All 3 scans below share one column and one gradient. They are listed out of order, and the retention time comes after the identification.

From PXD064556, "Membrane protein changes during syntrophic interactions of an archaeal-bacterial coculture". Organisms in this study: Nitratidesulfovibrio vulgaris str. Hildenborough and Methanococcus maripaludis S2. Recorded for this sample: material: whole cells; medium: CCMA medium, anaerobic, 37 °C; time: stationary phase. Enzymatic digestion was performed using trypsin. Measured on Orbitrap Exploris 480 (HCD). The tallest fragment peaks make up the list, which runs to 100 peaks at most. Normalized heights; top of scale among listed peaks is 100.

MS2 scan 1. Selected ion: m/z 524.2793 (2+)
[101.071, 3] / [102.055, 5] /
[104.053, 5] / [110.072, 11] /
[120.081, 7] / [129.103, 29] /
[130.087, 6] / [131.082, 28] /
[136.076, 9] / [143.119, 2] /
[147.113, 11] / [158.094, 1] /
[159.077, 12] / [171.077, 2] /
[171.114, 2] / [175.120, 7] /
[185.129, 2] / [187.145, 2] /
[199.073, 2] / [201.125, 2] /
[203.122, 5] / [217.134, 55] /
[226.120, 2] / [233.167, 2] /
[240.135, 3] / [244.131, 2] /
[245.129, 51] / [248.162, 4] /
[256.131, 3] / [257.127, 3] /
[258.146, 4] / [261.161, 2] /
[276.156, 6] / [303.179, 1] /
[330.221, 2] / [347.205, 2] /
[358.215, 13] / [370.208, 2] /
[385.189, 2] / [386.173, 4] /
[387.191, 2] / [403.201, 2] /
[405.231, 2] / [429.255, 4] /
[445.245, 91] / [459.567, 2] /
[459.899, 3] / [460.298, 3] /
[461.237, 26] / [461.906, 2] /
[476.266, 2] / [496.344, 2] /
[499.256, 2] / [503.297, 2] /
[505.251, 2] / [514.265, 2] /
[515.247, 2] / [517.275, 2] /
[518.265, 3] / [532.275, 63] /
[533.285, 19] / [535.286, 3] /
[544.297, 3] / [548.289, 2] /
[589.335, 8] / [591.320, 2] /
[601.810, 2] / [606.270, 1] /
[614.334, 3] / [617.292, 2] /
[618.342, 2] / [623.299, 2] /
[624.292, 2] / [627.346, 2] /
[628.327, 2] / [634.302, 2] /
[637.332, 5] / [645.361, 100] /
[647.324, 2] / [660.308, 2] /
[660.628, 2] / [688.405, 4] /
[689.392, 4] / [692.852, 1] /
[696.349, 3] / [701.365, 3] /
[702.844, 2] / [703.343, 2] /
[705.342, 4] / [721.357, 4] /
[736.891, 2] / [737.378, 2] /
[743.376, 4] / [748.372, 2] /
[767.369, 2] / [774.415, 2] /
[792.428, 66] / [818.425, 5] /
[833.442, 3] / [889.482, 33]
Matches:
#1 SAPFIAGQEK: firm
Peaks accounted for:
101.071  Q immonium
102.055  E immonium
120.081  F immonium
129.103  y1-18
130.087  y1-17
131.082  a2
147.113  y1
159.077  b2
185.129  int IA
217.134  int PF-28
233.167  int FI-28
245.129  int PF
256.131  b3
257.127  int AGQ
258.146  y2-18
261.161  int FI
276.156  y2
358.215  int PFI
370.208  int IAGQ
385.189  b4-18
387.191  y3-17
403.201  b4
429.255  int APFI
445.245  y8^2
461.237  y4
514.265  y5-18
515.247  y5-17
532.275  y5
614.334  int PFIAGQ
627.346  y6-18
628.327  y6-17
645.361  y6
774.415  y7-18
792.428  y7
889.482  y8
Looks chimeric with: KWEKDDAYGAMVR (3+, m/z 523.59): y1 175.120, y3 405.231, y4 476.266, y5 533.285, y6 696.349
Retention time: 16.2 min

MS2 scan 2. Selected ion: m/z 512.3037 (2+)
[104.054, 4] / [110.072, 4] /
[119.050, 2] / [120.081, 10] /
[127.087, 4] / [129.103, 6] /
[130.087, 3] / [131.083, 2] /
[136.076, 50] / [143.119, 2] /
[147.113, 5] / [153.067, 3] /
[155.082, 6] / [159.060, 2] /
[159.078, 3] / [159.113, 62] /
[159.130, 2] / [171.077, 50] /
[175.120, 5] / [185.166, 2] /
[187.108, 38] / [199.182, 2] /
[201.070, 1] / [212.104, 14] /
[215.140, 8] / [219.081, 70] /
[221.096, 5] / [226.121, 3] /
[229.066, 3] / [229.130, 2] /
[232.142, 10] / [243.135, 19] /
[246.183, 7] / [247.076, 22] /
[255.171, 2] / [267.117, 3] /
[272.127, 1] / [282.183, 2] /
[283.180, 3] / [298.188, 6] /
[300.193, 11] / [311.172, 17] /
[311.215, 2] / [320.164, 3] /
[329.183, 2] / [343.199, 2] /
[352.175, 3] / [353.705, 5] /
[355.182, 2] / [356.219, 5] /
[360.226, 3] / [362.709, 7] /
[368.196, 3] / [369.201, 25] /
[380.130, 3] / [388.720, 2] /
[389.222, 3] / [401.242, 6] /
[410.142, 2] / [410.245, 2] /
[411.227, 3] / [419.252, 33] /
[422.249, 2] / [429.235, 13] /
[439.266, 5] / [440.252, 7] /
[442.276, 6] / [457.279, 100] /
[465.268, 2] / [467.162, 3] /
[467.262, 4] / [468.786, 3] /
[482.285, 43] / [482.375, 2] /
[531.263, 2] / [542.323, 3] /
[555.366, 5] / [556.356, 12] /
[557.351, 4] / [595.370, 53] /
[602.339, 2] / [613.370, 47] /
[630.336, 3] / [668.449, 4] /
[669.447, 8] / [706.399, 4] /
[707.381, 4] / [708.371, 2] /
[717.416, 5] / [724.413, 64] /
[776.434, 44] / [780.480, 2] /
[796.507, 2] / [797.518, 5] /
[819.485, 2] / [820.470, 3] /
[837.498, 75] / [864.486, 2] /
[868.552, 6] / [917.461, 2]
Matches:
#1 SVLEIIHGR: firm
Peaks accounted for:
110.072  H immonium
159.113  a2
175.120  y1
187.108  b2
215.140  int LE-28
232.142  y2
243.135  int LE
282.183  b3-18
298.188  y5^2
300.193  b3
352.175  y3-17
353.705  y6-18^2
356.219  int LEI
362.709  y6^2
369.201  y3
401.242  a4
410.245  y7-18^2
411.227  b4-18
419.252  y7^2
429.235  b4
468.786  y8^2
482.285  y4
542.323  b5
595.370  y5
706.399  y6-18
707.381  y6-17
724.413  y6
819.485  y7-18
820.470  y7-17
837.498  y7
Looks chimeric with: DMYGVPNVK (2+, m/z 511.76): y1 147.113, y2 246.183, b2 247.076, y3 360.226, b3 410.142, y4 457.279, b4 467.162, y6 613.370, y7 776.434
Retention time: 23.1 min

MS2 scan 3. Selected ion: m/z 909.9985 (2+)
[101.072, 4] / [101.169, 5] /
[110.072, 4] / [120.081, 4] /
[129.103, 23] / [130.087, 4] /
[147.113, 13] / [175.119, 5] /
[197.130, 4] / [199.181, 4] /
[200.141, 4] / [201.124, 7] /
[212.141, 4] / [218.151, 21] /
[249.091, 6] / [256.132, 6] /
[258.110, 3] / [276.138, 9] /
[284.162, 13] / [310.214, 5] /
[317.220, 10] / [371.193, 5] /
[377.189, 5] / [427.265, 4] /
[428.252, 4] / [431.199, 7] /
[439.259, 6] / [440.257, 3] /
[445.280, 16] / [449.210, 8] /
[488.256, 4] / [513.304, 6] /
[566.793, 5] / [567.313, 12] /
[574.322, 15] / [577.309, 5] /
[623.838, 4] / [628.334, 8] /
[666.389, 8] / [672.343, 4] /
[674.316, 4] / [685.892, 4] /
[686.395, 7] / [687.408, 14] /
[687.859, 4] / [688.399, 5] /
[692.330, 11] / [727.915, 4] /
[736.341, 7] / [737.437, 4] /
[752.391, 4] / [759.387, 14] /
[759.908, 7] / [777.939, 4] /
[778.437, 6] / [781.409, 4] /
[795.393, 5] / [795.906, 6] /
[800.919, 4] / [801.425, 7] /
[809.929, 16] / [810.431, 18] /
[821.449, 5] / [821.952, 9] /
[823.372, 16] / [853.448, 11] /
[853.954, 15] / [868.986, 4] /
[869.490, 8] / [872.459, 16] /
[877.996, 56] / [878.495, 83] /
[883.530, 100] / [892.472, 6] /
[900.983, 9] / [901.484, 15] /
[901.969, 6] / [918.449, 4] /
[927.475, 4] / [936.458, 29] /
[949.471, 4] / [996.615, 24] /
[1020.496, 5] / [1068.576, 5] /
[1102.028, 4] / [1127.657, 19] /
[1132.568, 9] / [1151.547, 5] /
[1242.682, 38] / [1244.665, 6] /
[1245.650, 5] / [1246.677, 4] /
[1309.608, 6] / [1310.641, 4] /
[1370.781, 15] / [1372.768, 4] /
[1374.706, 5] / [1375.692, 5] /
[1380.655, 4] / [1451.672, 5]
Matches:
#1 ISTM[Oxidation]KDMLPVLEQVAK: firm
Peaks accounted for:
101.072  Q immonium
129.103  y1-18
130.087  y1-17
147.113  y1
197.130  int PV
200.141  y2-18
201.124  b2
218.151  y2
249.091  int TM[Oxidation]
258.110  int EQ
276.138  int M[Oxidation]K
284.162  b3-18
310.214  int LPV
317.220  y3
371.193  int LEQ
377.189  int TM[Oxidation]K
427.265  y4-18
428.252  y4-17
431.199  b4-18
439.259  int PVLE
445.280  y4
449.210  b4
488.256  int KDML
513.304  b5-64
566.793  b10^2
567.313  int PVLEQ
574.322  y5
577.309  b5
628.334  b6-64
666.389  int PVLEQV
674.316  b6-18
685.892  y12^2
687.408  y6
687.859  b12^2
692.330  b6
777.939  y14-64^2
778.437  y14-64^2 iso1
800.919  y14-18^2
801.425  b14^2
809.929  y14^2
810.431  y14^2 iso1
821.449  y15-64^2
821.952  y15-64^2 iso1
823.372  b7
853.448  y15^2
853.954  y15^2 iso1
872.459  b8-64
877.996  p-64^2
878.495  p-64^2 iso1
883.530  y8
900.983  p-18^2
901.484  p-17^2
918.449  b8-18
936.458  b8
996.615  y9
1068.576  b10-64
1127.657  y10
1132.568  b10
1242.682  y11
1245.650  b11
1370.781  y12
1374.706  b12
Retention time: 30.2 min